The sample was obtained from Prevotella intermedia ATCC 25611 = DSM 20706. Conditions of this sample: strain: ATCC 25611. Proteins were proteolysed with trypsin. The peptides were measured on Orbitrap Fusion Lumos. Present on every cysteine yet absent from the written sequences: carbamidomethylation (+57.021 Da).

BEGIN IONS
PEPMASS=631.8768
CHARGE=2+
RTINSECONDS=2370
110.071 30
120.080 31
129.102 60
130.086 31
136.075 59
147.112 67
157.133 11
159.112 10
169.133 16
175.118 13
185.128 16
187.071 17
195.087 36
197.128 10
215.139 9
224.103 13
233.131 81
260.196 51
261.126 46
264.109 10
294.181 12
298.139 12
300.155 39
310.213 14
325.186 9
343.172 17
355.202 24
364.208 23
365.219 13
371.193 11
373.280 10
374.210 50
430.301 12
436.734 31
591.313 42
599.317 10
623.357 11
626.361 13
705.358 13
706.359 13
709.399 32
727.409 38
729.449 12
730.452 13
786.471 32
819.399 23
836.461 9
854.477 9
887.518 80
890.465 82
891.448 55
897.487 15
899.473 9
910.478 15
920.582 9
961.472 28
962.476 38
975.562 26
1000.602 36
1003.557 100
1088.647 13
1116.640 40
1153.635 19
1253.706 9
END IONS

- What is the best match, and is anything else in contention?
  - RADAVITYLIK (0.99)

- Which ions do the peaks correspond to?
  129.10 y1-H2O+; 130.09 y1-NH3+; 136.08 immonium Y; 147.11 y1+; 260.20 y2+; 343.17 b3+; 355.20 b7-H2O++; 364.21 b7++; 373.28 y3+; 436.73 b8-H2O++; 623.36 precursor-NH3++; 626.36 b6+; 709.40 b7-H2O+; 727.41 b7+; 890.47 b8+; 920.58 y8+; 975.56 a9+; 1003.56 b9+; 1088.65 a10+; 1116.64 b10+
Further peaks fit a co-eluting peptide: M[+15.9949]LITGPTTGILK (2+, m/z 630.86): 261.13 b2+; 374.21 b3+; 430.30 y4+; 729.45 y7+; 786.47 y8+; 887.52 y9+; 1000.60 y10+